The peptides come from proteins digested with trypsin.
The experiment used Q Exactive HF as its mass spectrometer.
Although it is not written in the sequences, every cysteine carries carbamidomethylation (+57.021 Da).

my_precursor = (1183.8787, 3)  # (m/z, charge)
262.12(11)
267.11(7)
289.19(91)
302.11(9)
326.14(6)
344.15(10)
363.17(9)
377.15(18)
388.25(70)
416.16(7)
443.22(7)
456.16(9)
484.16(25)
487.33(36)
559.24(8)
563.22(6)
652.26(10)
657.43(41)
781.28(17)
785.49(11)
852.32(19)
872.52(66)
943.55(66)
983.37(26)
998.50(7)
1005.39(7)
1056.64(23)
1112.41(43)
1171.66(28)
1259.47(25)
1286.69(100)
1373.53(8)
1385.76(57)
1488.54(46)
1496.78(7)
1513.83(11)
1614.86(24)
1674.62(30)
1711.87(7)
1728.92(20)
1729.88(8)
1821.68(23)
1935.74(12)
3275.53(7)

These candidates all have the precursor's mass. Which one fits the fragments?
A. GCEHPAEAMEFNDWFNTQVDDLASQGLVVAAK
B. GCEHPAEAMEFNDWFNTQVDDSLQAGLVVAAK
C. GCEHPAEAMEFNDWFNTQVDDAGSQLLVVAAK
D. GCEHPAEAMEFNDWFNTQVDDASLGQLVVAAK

It's A: GCEHPAEAMEFNDWFNTQVDDLASQGLVVAAK.

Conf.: 0.99
Peak annotations: 262.12 internal-FN | 267.11 internal-EH | 289.19 y3 | 302.11 internal-DW | 326.14 internal-NTQ-H2O | 344.15 internal-NTQ | 363.17 internal-FNT | 377.15 internal-FND | 388.25 y4 | 416.16 internal-NDW | 443.22 internal-NTQV | 456.16 a4 | 484.16 b4 | 487.33 y5 | 563.22 internal-FNDW | 652.26 b6 | 657.43 y7 | 781.28 b7 | 785.49 y8 | 852.32 b8 | 872.52 y9 | 943.55 y10 | 983.37 b9 | 1056.64 y11 | 1112.41 b10 | 1171.66 y12 | 1259.47 b11 | 1286.69 y13 | 1373.53 b12 | 1385.76 y14 | 1488.54 b13 | 1496.78 y15-NH3 | 1513.83 y15 | 1614.86 y16 | 1674.62 b14 | 1711.87 y17-NH3 | 1728.92 y17 | 1821.68 b15 | 1935.74 b16